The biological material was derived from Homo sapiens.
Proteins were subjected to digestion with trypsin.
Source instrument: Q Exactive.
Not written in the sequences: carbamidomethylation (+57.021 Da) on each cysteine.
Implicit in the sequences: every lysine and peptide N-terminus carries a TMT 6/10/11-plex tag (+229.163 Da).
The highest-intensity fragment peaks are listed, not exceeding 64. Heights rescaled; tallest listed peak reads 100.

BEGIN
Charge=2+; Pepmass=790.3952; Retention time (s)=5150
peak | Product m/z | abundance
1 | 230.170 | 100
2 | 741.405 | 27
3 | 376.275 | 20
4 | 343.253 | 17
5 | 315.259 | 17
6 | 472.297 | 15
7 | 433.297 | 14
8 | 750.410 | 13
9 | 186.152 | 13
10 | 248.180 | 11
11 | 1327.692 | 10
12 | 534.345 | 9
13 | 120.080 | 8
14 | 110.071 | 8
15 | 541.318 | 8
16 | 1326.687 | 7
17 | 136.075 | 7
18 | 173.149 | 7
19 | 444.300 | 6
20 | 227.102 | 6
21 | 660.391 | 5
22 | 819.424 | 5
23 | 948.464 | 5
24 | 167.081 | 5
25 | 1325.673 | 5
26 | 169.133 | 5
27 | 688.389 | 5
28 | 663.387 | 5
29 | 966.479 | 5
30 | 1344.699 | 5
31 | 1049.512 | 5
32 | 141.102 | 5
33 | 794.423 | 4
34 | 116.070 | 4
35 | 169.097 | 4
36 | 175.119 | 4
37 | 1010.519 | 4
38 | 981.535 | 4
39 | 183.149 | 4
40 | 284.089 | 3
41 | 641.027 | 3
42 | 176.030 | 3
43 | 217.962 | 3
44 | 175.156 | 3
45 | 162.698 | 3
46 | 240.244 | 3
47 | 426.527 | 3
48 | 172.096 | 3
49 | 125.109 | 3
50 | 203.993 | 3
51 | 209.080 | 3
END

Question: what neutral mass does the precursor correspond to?
1578.776 Da, from (m/z − 1.00728) × 2.

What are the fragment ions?
y1+ 376.275
y2+ 433.297
y3+ 534.345
y4+ 663.387
y5+ 794.423
b1+ 343.253
b2+ 472.297
y7-H3PO4+ 1010.519
b3-H3PO4+ 541.318
b4-H3PO4+ 688.389
b5-H3PO4+ 819.424
b6-H3PO4+ 948.464
b7-H3PO4+ 1049.512
a1+ 315.259
a2+ 444.300
p-H3PO4++ 741.405
imm(F) 120.080
whole tag 230.170

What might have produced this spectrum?
  LES[Phospho]FMETGK 0.99

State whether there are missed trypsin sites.
None were missed.

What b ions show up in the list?
b1 and b2.

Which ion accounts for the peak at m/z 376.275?
mz=376.275; ion=y1+; description=the last residue (K), charge 1+